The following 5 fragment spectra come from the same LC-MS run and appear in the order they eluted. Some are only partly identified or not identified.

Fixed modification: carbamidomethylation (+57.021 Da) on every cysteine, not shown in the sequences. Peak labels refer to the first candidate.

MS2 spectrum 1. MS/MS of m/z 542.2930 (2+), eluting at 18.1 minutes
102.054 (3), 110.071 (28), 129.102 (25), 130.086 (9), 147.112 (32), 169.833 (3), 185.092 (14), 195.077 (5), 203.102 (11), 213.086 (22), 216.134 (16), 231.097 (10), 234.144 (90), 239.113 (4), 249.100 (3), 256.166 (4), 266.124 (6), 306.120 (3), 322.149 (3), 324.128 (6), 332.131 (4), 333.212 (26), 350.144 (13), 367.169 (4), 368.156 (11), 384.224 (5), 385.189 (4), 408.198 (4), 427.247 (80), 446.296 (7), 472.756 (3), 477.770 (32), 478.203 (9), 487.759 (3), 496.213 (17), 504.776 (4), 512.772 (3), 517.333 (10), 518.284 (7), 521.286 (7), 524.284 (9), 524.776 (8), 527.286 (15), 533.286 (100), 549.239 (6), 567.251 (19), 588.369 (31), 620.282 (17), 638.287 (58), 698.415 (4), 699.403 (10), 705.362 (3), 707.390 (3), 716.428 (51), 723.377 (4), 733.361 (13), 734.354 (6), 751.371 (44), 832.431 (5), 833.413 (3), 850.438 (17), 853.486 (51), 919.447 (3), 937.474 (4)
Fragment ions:
* 147.112 = y1+ +K
* 234.144 = y2+ +S
* 333.212 = y3+ +V
* 446.296 = y4+ +I
* 517.333 = y5+ +A
* 588.369 = y6+ +A
* 716.428 = y7+ +Q
* 853.486 = y8+ +H
* 427.247 = y8++
* 477.770 = y9++ +T
* 231.097 = b2+ +(+42.01)-ST
* 368.156 = b3+ +H
* 496.213 = b4+ +Q
* 567.251 = b5+ +A
* 638.287 = b6+ +A
* 751.371 = b7+ +I
* 850.438 = b8+ +V
* 937.474 = b9+ +S
* 129.102 = y1-H2O+
* 130.086 = y1-NH3+
* 216.134 = y2-H2O+
* 698.415 = y7-H2O+
* 699.403 = y7-NH3+
* 213.086 = b2-H2O+
* 350.144 = b3-H2O+
* 478.203 = b4-H2O+
* 549.239 = b5-H2O+
* 620.282 = b6-H2O+
* 733.361 = b7-H2O+
* 832.431 = b8-H2O+
* 833.413 = b8-NH3+
* 102.054 = a1+
* 203.102 = a2+
* 723.377 = a7+
* 533.286 = p-H2O++
* 239.113 = internal TH
* 256.166 = internal AAI
* 266.124 = internal HQ
* 367.169 = internal THQ
* 384.224 = internal QAAI
* 408.198 = internal HQAA
* 110.071 = Imm-H
ID: (+42.01)-STHQAAIVSK (very strong, 99%)

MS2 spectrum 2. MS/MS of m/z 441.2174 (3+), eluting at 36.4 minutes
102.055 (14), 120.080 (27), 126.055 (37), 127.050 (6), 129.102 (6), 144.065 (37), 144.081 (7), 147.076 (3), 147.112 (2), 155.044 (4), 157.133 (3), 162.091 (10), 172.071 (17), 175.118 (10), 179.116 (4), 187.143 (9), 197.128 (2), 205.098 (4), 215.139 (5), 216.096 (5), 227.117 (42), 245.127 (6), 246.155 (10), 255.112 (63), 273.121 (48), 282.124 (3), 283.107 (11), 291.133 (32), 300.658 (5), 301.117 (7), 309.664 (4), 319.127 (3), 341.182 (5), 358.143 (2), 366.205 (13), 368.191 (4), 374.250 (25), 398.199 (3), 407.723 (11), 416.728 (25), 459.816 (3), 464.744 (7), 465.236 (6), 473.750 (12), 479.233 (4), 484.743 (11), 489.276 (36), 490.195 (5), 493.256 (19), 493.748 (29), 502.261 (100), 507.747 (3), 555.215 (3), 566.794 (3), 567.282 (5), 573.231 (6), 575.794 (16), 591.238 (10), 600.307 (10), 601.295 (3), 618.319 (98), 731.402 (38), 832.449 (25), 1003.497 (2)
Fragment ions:
* 175.118 = y1+ +R
* 246.155 = y2+ +A
* 374.250 = y3+ +K
* 489.276 = y4+ +D
* 618.319 = y5+ +E
* 309.664 = y5++
* 731.402 = y6+ +L
* 366.205 = y6++
* 832.449 = y7+ +T
* 416.728 = y7++
* 473.750 = y8++ +N
* 502.261 = y9++ +G
* 575.794 = y10++ +F
* 319.127 = b2+ +(+42.01)-EF
* 490.195 = b4+ +GN
* 591.238 = b5+ +T
* 179.116 = y3-NH3++
* 600.307 = y5-H2O+
* 601.295 = y5-NH3+
* 300.658 = y5-H2O++
* 407.723 = y7-H2O++
* 464.744 = y8-H2O++
* 465.236 = y8-NH3++
* 493.256 = y9-H2O++
* 493.748 = y9-NH3++
* 566.794 = y10-H2O++
* 567.282 = y10-NH3++
* 301.117 = b2-H2O+
* 573.231 = b5-H2O+
* 144.065 = a1+
* 291.133 = a2+
* 172.071 = internal GN
* 187.143 = internal TL-CO
* 197.128 = internal TL-H2O
* 205.098 = internal FG
* 215.139 = internal TL
* 216.096 = internal NT
* 102.055 = Imm-E
* 120.080 = Imm-F
ID: (+42.01)-EFGNTLEDKAR (very strong, 99%)

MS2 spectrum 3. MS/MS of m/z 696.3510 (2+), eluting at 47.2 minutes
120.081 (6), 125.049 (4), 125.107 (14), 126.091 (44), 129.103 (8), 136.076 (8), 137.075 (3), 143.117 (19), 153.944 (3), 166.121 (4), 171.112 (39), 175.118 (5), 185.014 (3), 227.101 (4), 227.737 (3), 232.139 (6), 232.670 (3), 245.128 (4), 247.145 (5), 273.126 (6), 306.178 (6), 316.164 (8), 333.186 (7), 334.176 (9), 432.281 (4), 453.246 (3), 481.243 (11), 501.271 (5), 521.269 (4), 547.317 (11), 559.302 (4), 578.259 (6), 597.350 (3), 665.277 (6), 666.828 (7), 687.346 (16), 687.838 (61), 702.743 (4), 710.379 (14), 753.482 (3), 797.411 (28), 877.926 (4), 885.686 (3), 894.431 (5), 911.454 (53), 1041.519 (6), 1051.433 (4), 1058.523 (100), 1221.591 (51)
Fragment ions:
* 175.118 = y1+ +R
* 232.139 = y2+ +G
* 333.186 = y3+ +T
* 547.317 = y5+ +TL
* 710.379 = y6+ +Y
* 797.411 = y7+ +S
* 911.454 = y8+ +N
* 1058.523 = y9+ +F
* 1221.591 = y10+ +Y
* 171.112 = b1+ +(+42.01)-K
* 334.176 = b2+ +Y
* 481.243 = b3+ +F
* 894.431 = y8-NH3+
* 316.164 = b2-H2O+
* 578.259 = b4-NH3+
* 143.117 = a1+
* 306.178 = a2+
* 453.246 = a3+
* 687.346 = p-H2O++
* 687.838 = p-NH3++
* 120.081 = Imm-F
* 136.076 = Imm-Y
ID: (+42.01)-KYFNSYTLTGR (very strong, 99%)

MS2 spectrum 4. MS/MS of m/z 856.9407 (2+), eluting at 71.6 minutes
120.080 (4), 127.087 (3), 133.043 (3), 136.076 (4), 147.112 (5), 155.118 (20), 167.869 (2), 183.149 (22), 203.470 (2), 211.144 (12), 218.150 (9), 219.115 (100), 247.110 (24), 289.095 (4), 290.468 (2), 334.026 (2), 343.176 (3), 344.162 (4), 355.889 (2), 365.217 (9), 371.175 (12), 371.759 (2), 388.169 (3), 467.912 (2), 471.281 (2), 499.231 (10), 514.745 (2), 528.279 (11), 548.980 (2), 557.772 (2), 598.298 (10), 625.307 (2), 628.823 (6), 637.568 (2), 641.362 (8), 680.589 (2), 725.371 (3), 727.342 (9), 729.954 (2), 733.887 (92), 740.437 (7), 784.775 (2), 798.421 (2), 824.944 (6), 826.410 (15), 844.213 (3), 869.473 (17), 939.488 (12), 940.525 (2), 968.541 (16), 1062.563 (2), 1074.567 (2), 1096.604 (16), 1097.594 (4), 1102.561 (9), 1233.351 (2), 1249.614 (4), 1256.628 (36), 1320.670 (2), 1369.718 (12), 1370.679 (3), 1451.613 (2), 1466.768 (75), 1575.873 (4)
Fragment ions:
* 147.112 = y1+ +K
* 218.150 = y2+ +A
* 365.217 = y3+ +F
* 528.279 = y4+ +Y
* 641.362 = y5+ +L
* 740.437 = y6+ +V
* 869.473 = y7+ +E
* 968.541 = y8+ +V
* 1096.604 = y9+ +Q
* 1256.628 = y10+ +C
* 628.823 = y10++
* 1369.718 = y11+ +L
* 1466.768 = y12+ +P
* 733.887 = y12++
* 247.110 = b2+ +M(+15.99)V
* 344.162 = b3+ +P
* 725.371 = y12-NH3++
* 219.115 = a2+
* 824.944 = p-CH4SO++
* 183.149 = internal PL-CO
* 211.144 = internal PL
* 289.095 = internal CQ
* 371.175 = internal PLC
* 499.231 = internal PLCQ
* 598.298 = internal PLCQV
* 727.342 = internal PLCQVE
* 120.080 = Imm-F
* 133.043 = Imm-C(cam)
* 136.076 = Imm-Y
ID: M(+15.99)VPLCQVEVLYFAK (very strong, 99%)

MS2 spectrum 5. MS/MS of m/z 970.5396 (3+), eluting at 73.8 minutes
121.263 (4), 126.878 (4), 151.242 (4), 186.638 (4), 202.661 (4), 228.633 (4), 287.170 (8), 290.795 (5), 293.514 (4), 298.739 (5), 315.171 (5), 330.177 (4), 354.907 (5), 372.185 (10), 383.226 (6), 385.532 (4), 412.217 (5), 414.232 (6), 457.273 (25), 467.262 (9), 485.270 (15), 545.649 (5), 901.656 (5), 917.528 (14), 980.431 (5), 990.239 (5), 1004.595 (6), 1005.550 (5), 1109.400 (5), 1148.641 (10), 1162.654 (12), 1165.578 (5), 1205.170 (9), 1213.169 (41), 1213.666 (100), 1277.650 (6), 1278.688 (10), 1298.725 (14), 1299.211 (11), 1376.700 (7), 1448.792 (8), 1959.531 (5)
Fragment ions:
* 917.528 = y8+
* 1004.595 = y9+ +S
* 1162.654 = y11+ +SA
* 1277.650 = y12+ +D
* 1213.169 = y24++
* 315.171 = b4+
* 372.185 = b5+ +G
* 485.270 = b6+ +L
* 467.262 = b6-H2O+
* 287.170 = a4+
* 457.273 = a6+
* 412.217 = internal PGGSL
* 1213.666 = y24++ 13C
ID: ASGVGLPGGSLPIKDLAVDSASPVYQAVIK (weak, 60%)

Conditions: The biological source of the sample is Homo sapiens. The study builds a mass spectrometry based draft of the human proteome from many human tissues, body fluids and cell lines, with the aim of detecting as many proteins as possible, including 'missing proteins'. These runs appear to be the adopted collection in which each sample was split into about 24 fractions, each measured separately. Protease for the digest: trypsin. Fragmentation method: HCD.